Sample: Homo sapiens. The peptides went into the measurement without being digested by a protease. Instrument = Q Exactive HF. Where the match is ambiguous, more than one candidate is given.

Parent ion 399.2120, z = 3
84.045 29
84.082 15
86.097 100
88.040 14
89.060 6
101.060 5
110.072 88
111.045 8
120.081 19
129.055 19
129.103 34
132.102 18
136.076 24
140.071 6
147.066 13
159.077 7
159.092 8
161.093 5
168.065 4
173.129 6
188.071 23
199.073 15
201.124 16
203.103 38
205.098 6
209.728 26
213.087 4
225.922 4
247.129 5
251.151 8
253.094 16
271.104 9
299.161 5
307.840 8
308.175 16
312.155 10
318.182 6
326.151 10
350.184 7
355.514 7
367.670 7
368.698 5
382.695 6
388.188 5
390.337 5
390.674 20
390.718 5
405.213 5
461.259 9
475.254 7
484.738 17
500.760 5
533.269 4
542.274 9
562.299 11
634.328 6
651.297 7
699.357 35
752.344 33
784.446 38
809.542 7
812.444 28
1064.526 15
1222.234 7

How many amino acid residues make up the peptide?
Residue count: 9.

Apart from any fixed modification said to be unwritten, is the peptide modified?
No, none.

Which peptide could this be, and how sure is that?
RLYEHIHDL [confident, 99%]

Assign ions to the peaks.
132.102 [y1+], 247.129 [y2+], 634.328 [y5+], 562.299 [b4+], 699.357 [b5+], 350.184 [b5++], 812.444 [b6+], 475.254 [b7++], 1064.526 [b8+], 784.446 [a6+], 84.045 [imm E-H2O], 86.097 [imm L/I], 88.040 [imm D], 110.072 [imm H], 136.076 [imm Y]

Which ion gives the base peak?
You are looking at imm L/I at m/z 86.097, which corresponds to the immonium ion of leucine or isoleucine.

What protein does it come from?
Epithelial cell-transforming sequence 2 oncogene-like (ECT2L, Q008S8), residues 805 to 813.